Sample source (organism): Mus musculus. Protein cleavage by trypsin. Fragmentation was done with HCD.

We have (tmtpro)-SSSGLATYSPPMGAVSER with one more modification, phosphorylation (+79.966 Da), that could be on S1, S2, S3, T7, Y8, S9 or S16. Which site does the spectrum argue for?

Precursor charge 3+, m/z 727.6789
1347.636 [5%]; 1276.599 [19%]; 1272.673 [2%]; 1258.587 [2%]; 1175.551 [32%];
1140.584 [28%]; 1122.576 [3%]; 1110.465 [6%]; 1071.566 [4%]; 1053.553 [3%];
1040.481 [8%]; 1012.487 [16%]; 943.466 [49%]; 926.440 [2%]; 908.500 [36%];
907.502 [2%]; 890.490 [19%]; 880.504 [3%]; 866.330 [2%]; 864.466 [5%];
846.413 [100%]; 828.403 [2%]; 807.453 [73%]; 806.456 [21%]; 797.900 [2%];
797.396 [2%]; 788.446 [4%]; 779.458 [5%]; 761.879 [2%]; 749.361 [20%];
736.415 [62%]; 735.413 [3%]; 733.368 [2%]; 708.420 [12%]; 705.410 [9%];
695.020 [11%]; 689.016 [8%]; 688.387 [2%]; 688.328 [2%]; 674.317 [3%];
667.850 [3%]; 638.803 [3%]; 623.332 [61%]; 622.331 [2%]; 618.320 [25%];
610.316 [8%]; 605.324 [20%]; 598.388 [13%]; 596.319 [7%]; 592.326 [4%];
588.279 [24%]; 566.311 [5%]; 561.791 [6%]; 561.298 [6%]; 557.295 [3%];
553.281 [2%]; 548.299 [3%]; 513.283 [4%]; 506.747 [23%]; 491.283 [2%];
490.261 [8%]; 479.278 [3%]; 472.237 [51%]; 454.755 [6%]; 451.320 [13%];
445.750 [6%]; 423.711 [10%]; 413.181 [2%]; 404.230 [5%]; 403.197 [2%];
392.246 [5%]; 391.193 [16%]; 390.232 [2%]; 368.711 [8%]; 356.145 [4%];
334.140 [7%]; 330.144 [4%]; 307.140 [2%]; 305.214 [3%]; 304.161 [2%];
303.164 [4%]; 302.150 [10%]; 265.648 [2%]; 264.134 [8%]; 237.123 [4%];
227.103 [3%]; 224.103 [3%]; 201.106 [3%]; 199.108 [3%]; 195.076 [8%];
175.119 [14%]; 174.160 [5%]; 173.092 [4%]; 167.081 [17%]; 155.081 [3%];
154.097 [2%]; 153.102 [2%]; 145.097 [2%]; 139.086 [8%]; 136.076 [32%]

The ion evidence from b8 at 1071.566 and y10 at 1110.465 matches a modified S9 and not a modification on Y8. With the modification on S9 there is a fit to b7 at 908.500, b8 at 1071.566 and y10 at 1110.465; with it on T7 there is not. b4 at 623.332, b5 at 736.415 and b6 at 807.453 can be explained by S9 but not by S3. Modification site S9, peptide (tmtpro)-SSSGLATYS(ph)PPMGAVSER.

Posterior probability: 99%
Fragment ions: 175.119 -> y1; 304.161 -> y2; 391.193 -> y3; 490.261 -> y4; 561.298 -> y5; 618.320 -> y6; 749.361 -> y7; 846.413 -> y8; 423.711 -> y8++; 943.466 -> y9; 472.237 -> y9++; 1110.465 -> y10; 392.246 -> b1; 479.278 -> b2; 566.311 -> b3; 623.332 -> b4; 736.415 -> b5; 807.453 -> b6; 908.500 -> b7; 1071.566 -> b8; 237.123 -> y4-NH3++; 828.403 -> y8-H2O; 926.440 -> y9-NH3; 1012.487 -> y10-H3PO4; 506.747 -> y10-H3PO4++; 1175.551 -> y11-H3PO4; 588.279 -> y11-H3PO4++; 1276.599 -> y12-H3PO4; 638.803 -> y12-H3PO4++; 1347.636 -> y13-H3PO4; 674.317 -> y13-H3PO4++; 548.299 -> b3-H2O; 605.324 -> b4-H2O; 890.490 -> b7-H2O; 1053.553 -> b8-H2O; 1140.584 -> b9-H3PO4; 708.420 -> a5; 779.458 -> a6; 880.504 -> a7; 695.020 -> parent-H3PO4+++; 145.097 -> int. AT-CO; 155.081 -> int. AT-H2O; 173.092 -> int. AT; 553.281 -> int. PPMGAV; 136.076 -> imm Y; 305.214 -> whole tag